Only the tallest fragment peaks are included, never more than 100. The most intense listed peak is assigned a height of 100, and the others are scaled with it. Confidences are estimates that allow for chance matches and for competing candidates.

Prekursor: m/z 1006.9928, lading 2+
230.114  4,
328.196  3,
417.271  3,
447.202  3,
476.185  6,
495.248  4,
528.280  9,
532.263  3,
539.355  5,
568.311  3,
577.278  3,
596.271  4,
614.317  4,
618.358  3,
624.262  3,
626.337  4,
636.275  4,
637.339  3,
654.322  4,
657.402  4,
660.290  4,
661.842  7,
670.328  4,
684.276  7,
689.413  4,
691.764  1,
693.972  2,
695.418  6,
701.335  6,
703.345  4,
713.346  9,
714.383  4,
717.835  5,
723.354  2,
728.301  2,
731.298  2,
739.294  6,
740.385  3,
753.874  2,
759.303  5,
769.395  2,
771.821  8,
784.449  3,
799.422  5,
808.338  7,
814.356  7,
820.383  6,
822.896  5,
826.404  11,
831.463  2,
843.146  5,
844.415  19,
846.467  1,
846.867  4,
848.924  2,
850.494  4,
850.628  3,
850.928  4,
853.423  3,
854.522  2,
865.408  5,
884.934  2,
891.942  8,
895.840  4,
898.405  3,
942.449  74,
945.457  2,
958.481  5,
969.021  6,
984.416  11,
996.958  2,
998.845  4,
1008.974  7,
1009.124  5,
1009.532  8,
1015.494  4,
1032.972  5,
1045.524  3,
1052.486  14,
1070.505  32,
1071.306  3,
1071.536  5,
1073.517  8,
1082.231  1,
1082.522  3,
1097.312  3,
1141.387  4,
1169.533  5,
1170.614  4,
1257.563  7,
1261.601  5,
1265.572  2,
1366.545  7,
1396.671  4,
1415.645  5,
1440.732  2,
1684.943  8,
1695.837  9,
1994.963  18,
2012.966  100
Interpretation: TESPSASALVQPPANTEEGK - 90%
Mods: none
Molecular formula: C84H137N23O34
Backbone bonds with an ion: 7 of 19
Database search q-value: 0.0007
Species: Homo sapiens
Observed mass: 2011.971 Da
Order taken from the database: T1-E2, P4-A6, A8-L9, P12-K20
Fragment ions: prec+ (2012.966), y9+ (942.449), y10+ (1070.505), b9+ (844.415), y10-H2O+ (1052.486), b9-H2O+ (826.404), y17+ (1695.837), y18++ (891.942), b11+ (1071.536), int(ASA) (230.114), b7+ (660.290), y14+ (1440.732)

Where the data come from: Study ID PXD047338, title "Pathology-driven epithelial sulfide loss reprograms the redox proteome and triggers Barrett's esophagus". The specimen is from Homo sapiens. The peptides result from digestion with trypsin. The mass spectrometer used for acquisition was timsTOF Pro 2.